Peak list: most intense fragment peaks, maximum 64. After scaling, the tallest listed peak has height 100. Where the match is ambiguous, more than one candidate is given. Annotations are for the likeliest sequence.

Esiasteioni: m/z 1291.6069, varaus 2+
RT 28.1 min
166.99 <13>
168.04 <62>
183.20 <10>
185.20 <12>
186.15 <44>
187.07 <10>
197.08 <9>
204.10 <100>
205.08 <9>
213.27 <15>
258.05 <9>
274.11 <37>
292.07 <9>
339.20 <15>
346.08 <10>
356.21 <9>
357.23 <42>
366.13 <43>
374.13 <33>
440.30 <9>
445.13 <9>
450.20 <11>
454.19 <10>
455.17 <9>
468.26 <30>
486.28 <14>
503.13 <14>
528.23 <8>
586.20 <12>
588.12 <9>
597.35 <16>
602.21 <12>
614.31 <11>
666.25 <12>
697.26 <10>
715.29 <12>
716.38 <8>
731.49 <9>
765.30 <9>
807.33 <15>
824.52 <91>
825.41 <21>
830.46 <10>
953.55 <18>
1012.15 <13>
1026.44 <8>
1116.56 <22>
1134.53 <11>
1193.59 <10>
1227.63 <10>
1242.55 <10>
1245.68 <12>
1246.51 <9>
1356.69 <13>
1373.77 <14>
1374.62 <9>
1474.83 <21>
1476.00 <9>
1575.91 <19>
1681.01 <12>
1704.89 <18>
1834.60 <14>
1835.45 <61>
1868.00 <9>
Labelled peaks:
| m/z | ion |
|---|---|
| 357.23 | y3 +PIK |
| 486.28 | y4 +E |
| 614.31 | y5 +Q |
| 824.52 | y7 +PI |
| 953.55 | y8 +E |
| 1116.56 | y9 +Y |
| 1245.68 | y10 +E |
| 1373.77 | y11 +Q |
| 1474.83 | y12 +T |
| 1575.91 | y13 +T |
| 1704.89 | y14 +E |
| 1868.00 | y15 +Y |
| 213.27 | b2 +IV |
| 586.20 | b5 +EDE |
| 715.29 | b6 +E |
| 339.20 | y3-H2O |
| 468.26 | y4-H2O |
| 597.35 | y5-NH3 |
| 1227.63 | y10-H2O |
| 1356.69 | y11-NH3 |
| 697.26 | b6-H2O |
| 185.20 | a2 |
| 825.41 | y7 isotope |
| 1246.51 | y10 isotope |
| 1374.62 | y11 isotope |
| 1476.00 | y12 isotope |
Candidates:
1. IVEDEEYETTQEYEPIQEPIK, probability 99%
Mass error: +1.3 ppm | Bond coverage: 14 of 20 | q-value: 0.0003 | Source protein: Pro-neuregulin-1, membrane-bound isoform (Nrg1, Q6DR98) | Position in protein: 524-544 | Species: Mus musculus | Observed mass: 2581.199 Da | Order not fixed by the main ion series: I1-V2, E3-E5, P15-I16, P19-K21

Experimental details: Material from Mus musculus was analysed. Conditions of this sample: material: pancreatic cancer cells; genotype: wild type (parental); extract: cell surface biotinylation enrichment. Proteins were digested with trypsin. Instrument: Orbitrap Fusion Lumos; fragmentation: HCD. Low-resolution MS/MS; allow 0.5 m/z on fragment masses.